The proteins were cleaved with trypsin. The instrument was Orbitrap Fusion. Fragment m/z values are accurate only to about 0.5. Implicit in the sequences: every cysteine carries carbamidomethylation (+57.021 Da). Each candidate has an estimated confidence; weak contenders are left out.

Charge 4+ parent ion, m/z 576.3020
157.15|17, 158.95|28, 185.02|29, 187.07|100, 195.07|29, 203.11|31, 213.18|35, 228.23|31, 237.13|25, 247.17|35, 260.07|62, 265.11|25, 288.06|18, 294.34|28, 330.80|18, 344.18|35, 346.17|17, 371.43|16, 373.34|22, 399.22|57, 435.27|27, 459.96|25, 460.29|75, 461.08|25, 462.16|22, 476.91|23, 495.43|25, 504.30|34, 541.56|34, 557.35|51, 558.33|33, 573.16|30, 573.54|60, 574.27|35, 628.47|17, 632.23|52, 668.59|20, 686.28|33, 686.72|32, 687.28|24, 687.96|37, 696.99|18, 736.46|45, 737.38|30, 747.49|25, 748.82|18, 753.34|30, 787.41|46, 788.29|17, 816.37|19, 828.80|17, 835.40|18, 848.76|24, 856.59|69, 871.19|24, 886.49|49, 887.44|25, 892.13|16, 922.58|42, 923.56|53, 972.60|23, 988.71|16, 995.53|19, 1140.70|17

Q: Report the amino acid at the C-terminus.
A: Lysine (K).

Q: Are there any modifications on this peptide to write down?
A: The answer is no.

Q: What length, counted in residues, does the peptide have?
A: It has 21 residues.

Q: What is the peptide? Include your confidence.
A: KIESVAEVKEEEPSDGAMLIK
Posterior probability: 0.99

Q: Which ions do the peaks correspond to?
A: 260.07 y2 | 373.34 y3 | 504.30 y4 | 557.35 b5 or b10(2+) | 628.47 b6 | 632.23 y6 | 686.28 b12(2+) | 687.96 y19(3+) | 747.49 y7 | 816.37 y8-18 | 856.59 b8

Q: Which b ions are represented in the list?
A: b6, b8 and b12.